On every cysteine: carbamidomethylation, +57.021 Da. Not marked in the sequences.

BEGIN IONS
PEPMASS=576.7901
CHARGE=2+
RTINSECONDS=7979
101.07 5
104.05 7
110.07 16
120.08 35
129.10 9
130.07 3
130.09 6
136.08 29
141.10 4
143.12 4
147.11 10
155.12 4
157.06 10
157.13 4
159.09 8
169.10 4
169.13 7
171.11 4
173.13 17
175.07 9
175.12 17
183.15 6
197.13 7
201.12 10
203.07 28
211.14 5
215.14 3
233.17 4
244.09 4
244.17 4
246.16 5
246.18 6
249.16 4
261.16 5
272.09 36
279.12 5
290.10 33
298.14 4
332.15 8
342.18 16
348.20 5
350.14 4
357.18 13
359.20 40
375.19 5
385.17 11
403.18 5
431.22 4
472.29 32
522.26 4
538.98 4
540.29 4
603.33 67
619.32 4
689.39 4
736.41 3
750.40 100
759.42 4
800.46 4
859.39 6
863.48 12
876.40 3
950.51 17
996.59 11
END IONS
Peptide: SDSLFMLPSR
Estimated confidence: secure, 99%
Close rivals: -
Mods: none | Error: +1.0 ppm | Explained intensity: 68% | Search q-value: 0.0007 | Source protein: E3 ubiquitin-protein ligase RBBP6 (RBBP6, A0A8V0YVP3) | Taxon: Gallus gallus | Observed mass: 1151.566 Da
Fragment assignments:
750.40,y6
603.33,y5
359.20,y3
272.09,b3-H2O
120.08,imm(F)
290.10,b3
472.29,y4
203.07,b2
173.13,int. SL-CO
175.12,y1
950.51,y8
342.18,y3-NH3
863.48,y7
385.17,b4-H2O
201.12,int. SL
175.07,a2
104.05,imm(M)
183.15,int. LP-CO
211.14,int. LP
279.12,int. FM
375.19,a4
403.18,b4
261.16,int. LF
233.17,int. LF-CO

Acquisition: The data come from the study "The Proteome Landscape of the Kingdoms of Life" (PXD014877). Conditions of this sample: organism: Gallus gallus; fraction: high-pH fraction 7. Proteolysis: trypsin. The fragmentation method was HCD, and the measurements were made on Q Exactive.